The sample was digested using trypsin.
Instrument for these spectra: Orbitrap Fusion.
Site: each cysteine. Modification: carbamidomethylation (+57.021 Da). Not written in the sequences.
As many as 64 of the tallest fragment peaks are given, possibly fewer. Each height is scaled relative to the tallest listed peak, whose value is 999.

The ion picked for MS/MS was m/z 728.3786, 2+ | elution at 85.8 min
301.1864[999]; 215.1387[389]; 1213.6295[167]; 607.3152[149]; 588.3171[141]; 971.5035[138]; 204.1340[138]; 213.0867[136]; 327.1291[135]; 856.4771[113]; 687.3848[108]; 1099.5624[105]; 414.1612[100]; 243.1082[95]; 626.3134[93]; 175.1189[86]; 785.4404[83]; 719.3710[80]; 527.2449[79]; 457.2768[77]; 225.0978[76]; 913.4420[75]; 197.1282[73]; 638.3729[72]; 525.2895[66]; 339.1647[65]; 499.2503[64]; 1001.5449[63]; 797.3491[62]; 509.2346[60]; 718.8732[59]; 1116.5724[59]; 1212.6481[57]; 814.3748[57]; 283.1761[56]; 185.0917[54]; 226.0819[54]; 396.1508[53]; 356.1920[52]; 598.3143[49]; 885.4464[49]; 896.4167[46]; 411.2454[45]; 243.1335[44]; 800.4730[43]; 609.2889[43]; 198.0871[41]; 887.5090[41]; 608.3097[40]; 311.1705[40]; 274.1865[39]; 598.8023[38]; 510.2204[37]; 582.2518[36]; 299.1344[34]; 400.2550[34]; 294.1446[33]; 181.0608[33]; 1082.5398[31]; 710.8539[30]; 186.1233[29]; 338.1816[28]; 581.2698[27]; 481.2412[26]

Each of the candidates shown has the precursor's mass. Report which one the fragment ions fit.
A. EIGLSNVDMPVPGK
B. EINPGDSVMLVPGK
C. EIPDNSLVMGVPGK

C = EIPDNSLVMGVPGK. Matched b and y ions per candidate: 6 for A, 7 for B and 13 for C.

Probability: 0.99
What each peak is: internal PD-CO = 185.0917; y2-H2O+ = 186.1233; internal VP = 197.1282; y2+ = 204.1340; internal PD = 213.0867; a2+ = 215.1387; b2+ = 243.1335; y3-H2O+ = 283.1761; y3+ = 301.1864; internal GVPG = 311.1705; internal PDN = 327.1291; y4+ = 400.2550; internal PDNS = 414.1612; y5+ = 457.2768; internal PDNSL = 527.2449; y6+ = 588.3171; y12-H2O++ = 598.3143; y12-NH3++ = 598.8023; y12++ = 607.3152; internal PDNSLV = 626.3134; y7+ = 687.3848; precursor-H2O++ = 719.3710; y8+ = 800.4730; y9+ = 887.5090; y10+ = 1001.5449; y11+ = 1116.5724; y12+ = 1213.6295
Further peaks fit a co-eluting peptide: QNLQDAFLNHVR/2 at m/z 727.88, with y1+ = 175.1189; b2+ = 243.1082; y2+ = 274.1865; b3+ = 356.1920; y3+ = 411.2454; y4+ = 525.2895; y5+ = 638.3729; y6+ = 785.4404; y7+ = 856.4771; y8+ = 971.5035; y9+ = 1099.5624; y10+ = 1212.6481